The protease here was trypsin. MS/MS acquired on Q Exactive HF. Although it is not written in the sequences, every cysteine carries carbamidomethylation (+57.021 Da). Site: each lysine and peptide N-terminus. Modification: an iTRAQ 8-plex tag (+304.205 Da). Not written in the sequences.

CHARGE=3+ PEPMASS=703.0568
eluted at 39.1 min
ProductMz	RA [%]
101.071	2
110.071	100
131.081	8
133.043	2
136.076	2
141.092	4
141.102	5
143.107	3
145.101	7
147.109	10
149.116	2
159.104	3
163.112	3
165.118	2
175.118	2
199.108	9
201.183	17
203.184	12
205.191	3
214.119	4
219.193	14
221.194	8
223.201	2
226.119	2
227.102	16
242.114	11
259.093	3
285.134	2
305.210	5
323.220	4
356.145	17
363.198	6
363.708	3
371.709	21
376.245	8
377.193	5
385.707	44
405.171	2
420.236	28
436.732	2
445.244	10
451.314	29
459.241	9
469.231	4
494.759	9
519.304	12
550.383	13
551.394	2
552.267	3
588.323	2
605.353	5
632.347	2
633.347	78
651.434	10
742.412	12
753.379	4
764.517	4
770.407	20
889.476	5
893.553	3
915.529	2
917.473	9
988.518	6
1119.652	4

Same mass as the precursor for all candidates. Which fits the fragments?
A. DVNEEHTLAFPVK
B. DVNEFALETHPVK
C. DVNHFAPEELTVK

DVNHFAPEELTVK (C). The counts of b and y ions that match are 5 for A, 5 for B and 15 for C.

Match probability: 0.99
Assigned peaks: 110.071 H immonium | 199.108 internal-PE-CO | 214.119 internal-VN | 227.102 internal-PE | 259.093 internal-EE | 285.134 internal-HF | 305.210 whole tag | 356.145 internal-PEE | 377.193 b4-NH3++ | 385.707 b4++ | 420.236 b1 | 451.314 y1 | 459.241 b5++ | 469.231 internal-PEEL | 494.759 b6++ | 519.304 b2 | 550.383 y2 | 605.353 a3 | 633.347 b3 | 651.434 y3 | 742.412 a4 | 753.379 b4-NH3 | 764.517 y4 | 770.407 b4 | 889.476 a5 | 893.553 y5 | 917.473 b5 | 988.518 b6 | 1119.652 y7